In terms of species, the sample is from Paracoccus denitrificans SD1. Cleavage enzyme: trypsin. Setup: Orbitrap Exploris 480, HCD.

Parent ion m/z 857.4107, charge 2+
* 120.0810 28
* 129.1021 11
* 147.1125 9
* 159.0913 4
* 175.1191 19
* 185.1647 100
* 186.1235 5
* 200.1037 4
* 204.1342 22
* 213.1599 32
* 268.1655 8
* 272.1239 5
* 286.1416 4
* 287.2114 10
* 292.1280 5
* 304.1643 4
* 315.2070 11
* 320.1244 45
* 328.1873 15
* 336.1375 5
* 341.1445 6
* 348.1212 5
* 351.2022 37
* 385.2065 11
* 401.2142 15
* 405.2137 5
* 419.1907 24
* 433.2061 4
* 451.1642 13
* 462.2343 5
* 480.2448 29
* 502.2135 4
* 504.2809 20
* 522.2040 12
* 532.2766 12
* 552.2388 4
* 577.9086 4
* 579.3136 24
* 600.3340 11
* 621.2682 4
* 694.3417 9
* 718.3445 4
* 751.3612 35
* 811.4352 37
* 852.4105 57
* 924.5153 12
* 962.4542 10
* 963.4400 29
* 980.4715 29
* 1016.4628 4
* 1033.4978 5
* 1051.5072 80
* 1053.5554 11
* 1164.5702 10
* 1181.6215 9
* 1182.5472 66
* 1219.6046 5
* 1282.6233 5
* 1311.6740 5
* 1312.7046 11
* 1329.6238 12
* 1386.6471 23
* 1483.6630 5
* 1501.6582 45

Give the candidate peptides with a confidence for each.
{"VIDGFMAQTGDVEFGK": "99%"}

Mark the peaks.
a2 185.16, y10 1051.51, y11 1182.55, y8 852.41, y14 1501.66, int(DGF) 320.12, y3 351.20, y7 751.36, b2 213.16, y9 980.47, y9-NH3 963.44, y4 480.24, F immonium 120.08, y5 579.31, y13 1386.65, y2 204.13, a5 504.28, b3 328.19, int(DGFM) 451.16, b5 532.28, y12 1329.62, b4 385.21, y1-H2O 129.10, y9-H2O 962.45, y1 147.11, y6 694.34, int(GDV) 272.12, y2-H2O 186.12, y14-H2O 1483.66, int(GFM) 336.14, y4-H2O 462.23, y10-H2O 1033.50, int(IDGF) 433.21, int(AQ) 200.10, int(IDG) 286.14